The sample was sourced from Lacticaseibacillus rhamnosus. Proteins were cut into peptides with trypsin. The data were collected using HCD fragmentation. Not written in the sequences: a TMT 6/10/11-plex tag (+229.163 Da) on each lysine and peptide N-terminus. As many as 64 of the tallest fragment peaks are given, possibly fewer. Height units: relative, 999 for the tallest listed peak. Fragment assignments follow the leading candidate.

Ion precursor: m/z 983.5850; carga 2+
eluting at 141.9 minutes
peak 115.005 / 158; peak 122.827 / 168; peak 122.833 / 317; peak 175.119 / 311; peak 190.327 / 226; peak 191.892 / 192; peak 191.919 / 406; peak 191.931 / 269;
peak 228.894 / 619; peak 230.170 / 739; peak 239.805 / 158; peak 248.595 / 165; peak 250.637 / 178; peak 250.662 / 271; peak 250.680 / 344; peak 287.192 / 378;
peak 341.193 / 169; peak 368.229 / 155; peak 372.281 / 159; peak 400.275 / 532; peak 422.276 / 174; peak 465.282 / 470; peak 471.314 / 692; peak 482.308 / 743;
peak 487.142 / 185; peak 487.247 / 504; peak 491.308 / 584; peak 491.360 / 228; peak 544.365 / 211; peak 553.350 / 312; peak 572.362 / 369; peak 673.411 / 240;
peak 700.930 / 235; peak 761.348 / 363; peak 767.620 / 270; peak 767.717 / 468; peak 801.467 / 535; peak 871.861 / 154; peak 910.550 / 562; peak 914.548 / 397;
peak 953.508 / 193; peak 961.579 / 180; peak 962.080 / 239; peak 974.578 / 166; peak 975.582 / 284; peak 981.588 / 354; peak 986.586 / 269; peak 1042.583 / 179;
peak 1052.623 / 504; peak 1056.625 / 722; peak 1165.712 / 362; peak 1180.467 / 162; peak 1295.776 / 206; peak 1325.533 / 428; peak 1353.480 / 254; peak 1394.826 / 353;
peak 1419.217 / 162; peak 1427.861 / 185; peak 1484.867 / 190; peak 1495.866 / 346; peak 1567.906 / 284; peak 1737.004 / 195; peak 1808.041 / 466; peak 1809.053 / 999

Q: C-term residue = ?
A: R, arginine.

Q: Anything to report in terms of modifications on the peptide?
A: None to report.

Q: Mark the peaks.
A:
y1 +R	175.119
y4 +PPL	482.308
y5 +A	553.350
y8 +PFI	910.550
y9 +A	981.588
y10 +A	1052.623
y11 +L	1165.712
y13 +TQ	1394.826
y14 +T	1495.866
b1 +G	287.192
b2 +L	400.275
b3 +A	471.314
b4 +T	572.362
b5 +T	673.411
b6 +Q	801.467
b7 +L	914.548
b9 +AA	1056.625
b13	1484.867
y3-NH3	368.229
y4-NH3	465.282
a2	372.281
a4	544.365
precursor-H2O^2	974.578
tag ion	230.170

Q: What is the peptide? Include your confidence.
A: GLATTQLAAPFIAPPLR (confidence 99%)

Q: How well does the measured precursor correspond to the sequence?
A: The deviation from the calculated m/z of 983.5880 is -3.0 ppm.

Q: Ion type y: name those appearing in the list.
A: y1, y4, y5, y8, y9, y10, y11, y13 and y14.

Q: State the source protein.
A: Amidase (BWR10_10955, A0AAX0K004), residues 222 to 238 (shared; other genes: 2).